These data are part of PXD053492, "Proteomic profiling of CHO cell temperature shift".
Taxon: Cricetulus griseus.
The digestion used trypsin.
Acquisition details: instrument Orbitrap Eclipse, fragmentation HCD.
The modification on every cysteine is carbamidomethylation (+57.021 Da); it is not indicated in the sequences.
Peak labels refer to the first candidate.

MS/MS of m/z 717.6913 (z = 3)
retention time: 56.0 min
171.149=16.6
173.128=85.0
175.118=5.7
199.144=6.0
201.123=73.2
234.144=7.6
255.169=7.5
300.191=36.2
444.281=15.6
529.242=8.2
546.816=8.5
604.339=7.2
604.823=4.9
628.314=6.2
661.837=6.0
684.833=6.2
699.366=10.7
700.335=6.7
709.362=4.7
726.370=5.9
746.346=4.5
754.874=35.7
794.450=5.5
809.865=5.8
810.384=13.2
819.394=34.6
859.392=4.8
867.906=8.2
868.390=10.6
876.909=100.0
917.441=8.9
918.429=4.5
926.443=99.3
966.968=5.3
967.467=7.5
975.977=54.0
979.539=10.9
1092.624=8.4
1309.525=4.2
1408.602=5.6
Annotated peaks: 234.144 y(2) +SK; 444.281 y(4) +PL; 979.539 y(9); 1092.624 y(10) +L; 546.816 y(10)(2+); 661.837 y(12)(2+) +DD; 726.370 y(13)(2+) +E; 754.874 y(14)(2+) +G; 819.394 y(15)(2+) +E; 876.909 y(16)(2+) +D; 926.443 y(17)(2+) +V; 975.977 y(18)(2+) +V; 201.123 b(2) +SL; 300.191 b(3) +V; 810.384 y(15)-18(2+); 867.906 y(16)-18(2+); 868.390 y(16)-17(2+); 917.441 y(17)-18(2+); 966.968 y(18)-18(2+); 967.467 y(18)-17(2+); 173.128 a(2); 171.149 VV-28 internal; 199.144 VV internal
Top candidate: SLVVDEGEDDLGQGRHPLSK
Probability: 99%
Formula: C90H147N27O34; Theoretical neutral mass: 2150.0604 Da; Mass error: -3.9 ppm; Cleavages seen: 11 of 19; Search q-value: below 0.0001; Measured neutral mass: 2150.052 Da; Stretches of unproven order: S1-L2, G12-H16, P17-L18, S19-K20